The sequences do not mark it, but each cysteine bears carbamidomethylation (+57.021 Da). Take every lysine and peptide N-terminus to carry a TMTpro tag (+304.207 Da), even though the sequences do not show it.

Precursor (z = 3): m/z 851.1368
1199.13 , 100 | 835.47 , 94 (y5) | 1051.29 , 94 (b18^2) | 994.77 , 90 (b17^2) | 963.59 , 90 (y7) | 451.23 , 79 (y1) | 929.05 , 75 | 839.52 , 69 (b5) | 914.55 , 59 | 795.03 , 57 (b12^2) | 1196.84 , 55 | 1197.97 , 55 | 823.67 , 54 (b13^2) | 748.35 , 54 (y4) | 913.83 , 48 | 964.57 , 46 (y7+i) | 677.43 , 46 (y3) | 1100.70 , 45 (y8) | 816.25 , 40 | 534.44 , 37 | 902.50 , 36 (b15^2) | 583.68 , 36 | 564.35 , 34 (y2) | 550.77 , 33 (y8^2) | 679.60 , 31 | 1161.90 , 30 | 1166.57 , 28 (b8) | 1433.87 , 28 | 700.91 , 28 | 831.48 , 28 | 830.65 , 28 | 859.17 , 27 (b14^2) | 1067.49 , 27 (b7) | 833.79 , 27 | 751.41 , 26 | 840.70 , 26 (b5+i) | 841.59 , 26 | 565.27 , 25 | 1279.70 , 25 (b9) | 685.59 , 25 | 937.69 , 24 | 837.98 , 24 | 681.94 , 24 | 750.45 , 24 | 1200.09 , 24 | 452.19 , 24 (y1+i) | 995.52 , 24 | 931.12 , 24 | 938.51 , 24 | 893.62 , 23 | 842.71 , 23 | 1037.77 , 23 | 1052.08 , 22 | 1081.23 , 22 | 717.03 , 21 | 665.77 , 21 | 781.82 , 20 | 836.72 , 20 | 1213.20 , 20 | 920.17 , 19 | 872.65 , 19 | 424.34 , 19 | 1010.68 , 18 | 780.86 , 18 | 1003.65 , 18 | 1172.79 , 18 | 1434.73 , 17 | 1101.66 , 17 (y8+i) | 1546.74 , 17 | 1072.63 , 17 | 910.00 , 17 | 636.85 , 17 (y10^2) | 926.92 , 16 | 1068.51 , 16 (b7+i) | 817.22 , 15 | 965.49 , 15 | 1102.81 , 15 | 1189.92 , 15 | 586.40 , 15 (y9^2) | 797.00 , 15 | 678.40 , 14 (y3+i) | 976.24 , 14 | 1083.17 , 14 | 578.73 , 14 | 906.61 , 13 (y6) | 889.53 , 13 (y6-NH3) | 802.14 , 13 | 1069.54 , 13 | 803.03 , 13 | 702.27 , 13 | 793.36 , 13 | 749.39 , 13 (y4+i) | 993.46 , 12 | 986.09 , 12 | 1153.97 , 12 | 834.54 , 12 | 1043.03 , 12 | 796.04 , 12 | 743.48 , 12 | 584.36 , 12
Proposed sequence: GSTECVEVLTAHGASALIK (confidence 0.99)
Formula: C98[13C]14H189N25[15N]4O35S
Theoretical neutral mass: 2550.3973 Da
Precursor mass error: -3.4 ppm
Intensity explained: 41%
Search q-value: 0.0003
Protein match: Serine/threonine-protein phosphatase 6 regulatory ankyrin repeat subunit C (ANKRD52, Q8NB46)
Protein positions: 629-647
Organism: Homo sapiens
Measured neutral mass: 2550.389 Da

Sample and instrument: This sample is of Homo sapiens origin. Proximity labeling screen to identify signaling partners of the G protein alpha subunit Galphaq in HEK293A cells using TurboID fused to wild-type or constitutively active (Q209L) Galphaq, with a plasma membrane-targeted TurboID-CaaX as a non-specific control, each in triplicate. Biotinylated proteins were captured by streptavidin and quantified by TMT10plex multiplexed LC-MS/MS. Experimental condition: strain: HEK293A; material: cells; extract: streptavidin pulldown of biotinylated proteins; multiplexed conditions: Galphaq(Q209L)-TurboID, Galphaq(wild type)-TurboID, TurboID-CaaX control. The enzyme used for digestion was trypsin. Instrument = Orbitrap Fusion; fragmentation = CID. Fragments were measured at unit resolution, so match them within 0.5 m/z.